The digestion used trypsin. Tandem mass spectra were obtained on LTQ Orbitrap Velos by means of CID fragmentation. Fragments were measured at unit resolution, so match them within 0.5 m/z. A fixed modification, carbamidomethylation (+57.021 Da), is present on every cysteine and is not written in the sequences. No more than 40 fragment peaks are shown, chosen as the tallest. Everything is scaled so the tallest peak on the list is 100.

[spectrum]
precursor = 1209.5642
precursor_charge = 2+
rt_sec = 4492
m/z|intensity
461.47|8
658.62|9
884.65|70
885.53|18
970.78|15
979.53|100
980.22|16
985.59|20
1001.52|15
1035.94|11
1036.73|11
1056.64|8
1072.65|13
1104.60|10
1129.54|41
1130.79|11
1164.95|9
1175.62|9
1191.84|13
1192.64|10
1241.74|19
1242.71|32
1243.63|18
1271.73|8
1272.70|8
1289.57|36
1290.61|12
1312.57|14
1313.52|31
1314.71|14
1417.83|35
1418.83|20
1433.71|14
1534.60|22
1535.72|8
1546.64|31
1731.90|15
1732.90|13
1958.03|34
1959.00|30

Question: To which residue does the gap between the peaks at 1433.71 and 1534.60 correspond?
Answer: Difference 100.89, in line with threonine (T) (residue mass 101.05).

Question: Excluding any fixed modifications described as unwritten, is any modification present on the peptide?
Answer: No modification to report.

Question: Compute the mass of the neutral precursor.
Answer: A neutral mass of 2417.114 Da follows from (m/z − 1.00728) × 2.

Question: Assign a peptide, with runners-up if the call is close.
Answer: FEALPEGQEGACGSTPEEQLLR
Est. probability: 99%

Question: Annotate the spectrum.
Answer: 658.62 (y5) | 884.65 (y7) | 985.59 (y8) | 1072.65 (y9) | 1417.83 (y13) | 1546.64 (y14) | 1731.90 (y16) | 1958.03 (y18) | 979.53 (y18(2+)) | 1035.94 (y19(2+)) | 461.47 (b4) | 1001.52 (b9) | 1433.71 (b14) | 1534.60 (b15) | 970.78 (y18-18(2+)) | 1129.54 (b11 or y10) | 1289.57 (y11 or b12) | 885.53 (y7 13C) | 1418.83 (y13 13C) | 1535.72 (b15 13C) | 1732.90 (y16 13C) | 1959.00 (y18 13C)

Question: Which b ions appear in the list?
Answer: b4, b9, b14 and b15.

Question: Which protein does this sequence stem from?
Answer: TonB-dependent receptor (MXAN_1450, Q1DCB6), residues 553 to 574.

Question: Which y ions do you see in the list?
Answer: y5, y7, y8, y9, y13, y14, y16, y18 and y19.